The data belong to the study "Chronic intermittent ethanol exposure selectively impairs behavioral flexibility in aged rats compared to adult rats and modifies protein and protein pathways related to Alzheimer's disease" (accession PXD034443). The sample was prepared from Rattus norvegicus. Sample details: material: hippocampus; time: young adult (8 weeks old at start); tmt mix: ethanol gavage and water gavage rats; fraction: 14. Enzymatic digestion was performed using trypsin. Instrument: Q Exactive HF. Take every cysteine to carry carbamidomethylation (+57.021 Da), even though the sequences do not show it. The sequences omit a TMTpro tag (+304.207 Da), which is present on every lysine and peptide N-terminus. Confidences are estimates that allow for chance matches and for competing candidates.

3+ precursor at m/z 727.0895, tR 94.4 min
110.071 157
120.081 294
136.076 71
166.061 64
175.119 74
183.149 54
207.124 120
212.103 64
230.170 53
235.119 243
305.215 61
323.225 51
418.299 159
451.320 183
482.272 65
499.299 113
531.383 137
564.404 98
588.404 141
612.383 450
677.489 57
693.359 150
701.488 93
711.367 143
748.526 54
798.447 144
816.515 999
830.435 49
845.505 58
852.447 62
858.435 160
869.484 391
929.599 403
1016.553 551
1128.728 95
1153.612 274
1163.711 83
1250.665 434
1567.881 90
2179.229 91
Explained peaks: b5 (816.515) | y9 (1016.553) | y5 (612.383) | y11 (1250.665) | b6 (929.599) | y8 (869.484) | imm F (120.081) | y10 (1153.612) | int PH (235.119) | b1 (418.299) | imm H (110.071) | y7 (798.447) | b3 (588.404) | b2 (531.383) | int PH-CO (207.124) | y4 (499.299) | b4 (701.488) | b12 (1567.881) | b8 (1163.711) | y1 (175.119) | y4-NH3 (482.272) | whole tag (305.215)
Call: LIGLDIPHFAADLPLNR
Assignment confidence: 99%
Mods: only the fixed ones | Molecular formula: C95[13C]7H164N24[15N]2O26 | Mass error: -0.9 ppm | Bonds covered: 13 of 16